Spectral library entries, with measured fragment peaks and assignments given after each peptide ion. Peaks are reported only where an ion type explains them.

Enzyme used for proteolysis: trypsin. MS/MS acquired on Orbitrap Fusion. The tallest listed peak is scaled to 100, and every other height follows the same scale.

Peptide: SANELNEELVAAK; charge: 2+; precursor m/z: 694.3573
ion at 873.465, 100 <y8>
ion at 986.549, 66 <y9>
ion at 289.187, 48 <y3>
ion at 244.092, 44 <internal NE>
ion at 402.162, 26 <b4>
ion at 759.423, 25 <y7>
ion at 1115.590, 21 <y10>
ion at 131.081, 20 <a2>
ion at 159.076, 19 <b2>
ion at 218.150, 18 <y2>
ion at 388.255, 18 <y4>
ion at 630.380, 16 <y6>
ion at 129.102, 16 <y1-H2O>
ion at 147.112, 15 <y1>
ion at 273.119, 13 <b3>
ion at 357.177, 12 <internal NEL>
ion at 385.136, 12 <b4-NH3>
ion at 501.340, 12 <y5>
ion at 226.082, 11 <internal NE-H2O>
ion at 216.097, 11 <internal NE-CO>
ion at 856.444, 11 <y8-NH3>
ion at 1229.635, 10 <y11>
ion at 515.248, 7 <b5>
ion at 374.167, 6 <a4>
ion at 498.220, 6 <b5-NH3>
ion at 373.132, 6 <internal NEE>
ion at 486.219, 6 <internal ELNE>
ion at 315.131, 5 <internal ANE>
ion at 487.247, 5 <a5>
ion at 855.458, 5 <y8-H2O>
ion at 384.152, 4 <b4-H2O>
ion at 339.166, 4 <internal NEL-H2O>
ion at 1097.574, 4 <y10-H2O>
ion at 130.086, 4 <y1-NH3>
ion at 612.261, 4 <b6-NH3>
ion at 741.420, 4 <y7-H2O>
ion at 606.811, 3 <y11-NH3++>
ion at 629.291, 3 <b6>
ion at 611.277, 3 <b6-H2O>
Estimated confidence: almost certain

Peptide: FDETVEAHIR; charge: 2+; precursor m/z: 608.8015
ion at 625.341, 100 <y5>
ion at 724.409, 74 <y6>
ion at 825.457, 63 <y7>
ion at 263.102, 63 <b2>
ion at 120.080, 50 <imm. F>
ion at 496.299, 49 <y4>
ion at 954.500, 45 <y8>
ion at 235.107, 32 <a2>
ion at 468.749, 29 <y8-H2O++>
ion at 1069.523, 25 <y9>
ion at 175.118, 23 <y1>
ion at 425.262, 23 <y3>
ion at 392.145, 21 <b3>
ion at 475.182, 20 <b4-H2O>
ion at 535.267, 18 <y9++>
ion at 477.754, 18 <y8++>
ion at 493.192, 15 <b4>
ion at 599.796, 14 <precursor-H2O++>
ion at 288.203, 14 <y2>
ion at 413.233, 11 <y7++>
ion at 245.076, 10 <internal DE>
ion at 936.485, 10 <y8-H2O>
ion at 346.125, 9 <internal DET>
ion at 328.114, 8 <internal DET-H2O>
ion at 574.248, 7 <b5-H2O>
ion at 213.087, 7 <internal ET-H2O>
ion at 231.097, 6 <internal ET>
ion at 526.261, 6 <y9-H2O++>
ion at 362.709, 5 <y6++>
ion at 929.398, 4 <b8>
ion at 364.151, 4 <a3>
ion at 592.260, 3 <b5>
ion at 1051.514, 3 <y9-H2O>
ion at 374.132, 3 <b3-H2O>
ion at 201.123, 3 <internal TV>
Estimated confidence: almost certain